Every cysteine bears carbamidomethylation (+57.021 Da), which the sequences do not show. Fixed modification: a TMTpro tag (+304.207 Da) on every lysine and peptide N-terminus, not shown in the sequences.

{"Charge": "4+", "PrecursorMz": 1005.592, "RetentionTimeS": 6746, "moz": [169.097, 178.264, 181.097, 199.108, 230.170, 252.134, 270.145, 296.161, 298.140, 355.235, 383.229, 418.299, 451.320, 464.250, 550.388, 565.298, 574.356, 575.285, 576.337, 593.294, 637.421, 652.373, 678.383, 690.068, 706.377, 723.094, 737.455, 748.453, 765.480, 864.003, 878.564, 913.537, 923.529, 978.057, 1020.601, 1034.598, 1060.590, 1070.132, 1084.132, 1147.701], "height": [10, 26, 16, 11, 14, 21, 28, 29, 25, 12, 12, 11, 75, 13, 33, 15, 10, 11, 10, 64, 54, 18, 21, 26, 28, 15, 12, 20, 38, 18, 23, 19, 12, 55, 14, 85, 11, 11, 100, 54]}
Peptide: LATFWHYAKVELVPPTPAEIPTAIQSVK (almost certain)
Mods: only the fixed ones | Intensity explained: 86% | Cleavages seen: 15 of 27 | Protein match: ATP synthase F(0) complex subunit g, mitochondrial (Atp5mg, Q9CPQ8) | Residues: 27-54 | Taxon: Mus musculus | Observed mass: 4018.339 Da | Order not fixed by the main ion series: A2-F4, Y7-K9, P14-I20, P21-A23
Peaks accounted for: 451.32: y1 | 550.39: y2 | 637.42: y3 | 765.48: y4 | 878.56: y5 | 1147.70: y8 | 574.36: y8++ | 418.30: b1 | 737.46: b4 | 923.53: b5 | 1060.59: b6 | 864.00: b9++ | 576.34: b9+++ | 913.54: b10++ | 978.06: b11++ | 652.37: b11+++ | 1034.60: b12++ | 690.07: b12+++ | 1084.13: b13++ | 723.09: b13+++ | 748.45: y4-NH3 | 169.10: int(PA) | 181.10: int(PT-H2O) | 199.11: int(PT) | 252.13: int(TPA-H2O) | 270.15: int(TPA) | 296.16: int(PPT) | 298.14: int(PAE) | 383.23: int(IPTA) | 464.25: int(PPTPA) | 593.29: int(PPTPAE)

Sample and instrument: The sample comes from Mus musculus. Sample conditions: material: heart. The proteins underwent trypsin digestion. Acquisition: HCD on Orbitrap Fusion Lumos.